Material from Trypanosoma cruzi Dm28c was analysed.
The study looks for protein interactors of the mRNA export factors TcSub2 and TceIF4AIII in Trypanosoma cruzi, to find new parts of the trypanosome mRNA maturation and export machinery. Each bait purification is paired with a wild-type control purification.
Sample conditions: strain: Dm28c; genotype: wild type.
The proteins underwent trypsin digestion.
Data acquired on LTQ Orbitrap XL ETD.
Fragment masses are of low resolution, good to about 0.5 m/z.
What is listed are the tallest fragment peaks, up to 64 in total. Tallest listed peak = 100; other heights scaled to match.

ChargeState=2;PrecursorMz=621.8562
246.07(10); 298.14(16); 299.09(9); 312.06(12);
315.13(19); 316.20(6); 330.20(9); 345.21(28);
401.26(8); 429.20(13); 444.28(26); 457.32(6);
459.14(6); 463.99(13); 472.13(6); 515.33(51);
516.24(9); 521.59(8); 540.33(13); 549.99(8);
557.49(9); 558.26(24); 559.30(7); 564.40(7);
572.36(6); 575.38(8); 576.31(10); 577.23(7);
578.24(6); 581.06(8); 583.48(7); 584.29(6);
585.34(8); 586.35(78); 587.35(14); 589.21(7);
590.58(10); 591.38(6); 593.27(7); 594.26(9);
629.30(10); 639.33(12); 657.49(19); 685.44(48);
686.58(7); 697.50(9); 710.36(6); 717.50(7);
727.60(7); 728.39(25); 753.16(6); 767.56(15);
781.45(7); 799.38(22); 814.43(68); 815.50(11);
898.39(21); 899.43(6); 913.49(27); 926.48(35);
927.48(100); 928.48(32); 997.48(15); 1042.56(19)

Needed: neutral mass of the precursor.
The m/z less the proton mass (1.00728), all multiplied by 2, is 1241.698 Da.

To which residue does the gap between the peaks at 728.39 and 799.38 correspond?
The spacing comes out at 70.99. That corresponds to alanine (A), residue mass 71.04.

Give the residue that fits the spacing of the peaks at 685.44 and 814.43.
The difference is 128.99, which corresponds to glutamate (E), residue mass 129.04.

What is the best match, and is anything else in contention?
VTEVEVAAVVAR
Match probability: 99%

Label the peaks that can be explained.
246.07: y2 | 312.06: b3-H2O | 330.20: b3 | 345.21: y3 | 401.26: a4 | 429.20: b4 | 444.28: y4 | 457.32: y9++ | 515.33: y5 | 516.24: y5 13C | 540.33: b5-H2O | 558.26: b5 | 559.30: b5 13C | 572.36: y11++ | 586.35: y6 | 587.35: y6 13C | 629.30: a6 | 639.33: b6-H2O | 685.44: y7 | 686.58: y7 13C | 710.36: b7-H2O | 728.39: b7 | 781.45: b8-H2O | 799.38: b8 | 814.43: y8 | 815.50: y8 13C | 898.39: b9 | 899.43: b9 13C | 913.49: y9 | 997.48: b10 | 1042.56: y10